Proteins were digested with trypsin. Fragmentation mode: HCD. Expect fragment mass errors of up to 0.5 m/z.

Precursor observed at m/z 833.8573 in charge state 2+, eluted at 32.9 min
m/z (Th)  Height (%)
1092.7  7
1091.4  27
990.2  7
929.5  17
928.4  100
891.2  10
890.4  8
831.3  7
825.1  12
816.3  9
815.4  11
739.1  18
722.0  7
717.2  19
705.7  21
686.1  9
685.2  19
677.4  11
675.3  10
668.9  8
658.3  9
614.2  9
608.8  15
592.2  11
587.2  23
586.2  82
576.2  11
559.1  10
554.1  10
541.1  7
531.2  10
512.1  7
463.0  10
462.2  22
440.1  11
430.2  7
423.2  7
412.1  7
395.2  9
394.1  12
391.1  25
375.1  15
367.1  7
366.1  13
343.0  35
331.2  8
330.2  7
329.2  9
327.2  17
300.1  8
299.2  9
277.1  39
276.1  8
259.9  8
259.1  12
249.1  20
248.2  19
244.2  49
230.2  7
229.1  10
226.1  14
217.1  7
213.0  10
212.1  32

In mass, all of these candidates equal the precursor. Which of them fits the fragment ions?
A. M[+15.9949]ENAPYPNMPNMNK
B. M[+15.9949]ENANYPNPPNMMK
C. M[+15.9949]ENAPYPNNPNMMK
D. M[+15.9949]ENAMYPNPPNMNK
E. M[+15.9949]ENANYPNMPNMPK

The answer is M[+15.9949]ENANYPNMPNMPK, option E.

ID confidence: 0.99
Assigned peaks: 244.2 is y2; 375.1 is y3; 586.2 is y5; 717.2 is y6; 831.3 is y7; 928.4 is y8; 1091.4 is y9; 277.1 is b2; 391.1 is b3; 462.2 is b4; 576.2 is b5; 739.1 is b6; 226.1 is y2-H2O; 259.1 is b2-H2O; 559.1 is b5-NH3; 249.1 is a2; 825.1 is prec-H2O++; 587.2 is y5 iso1; 929.5 is y8 iso1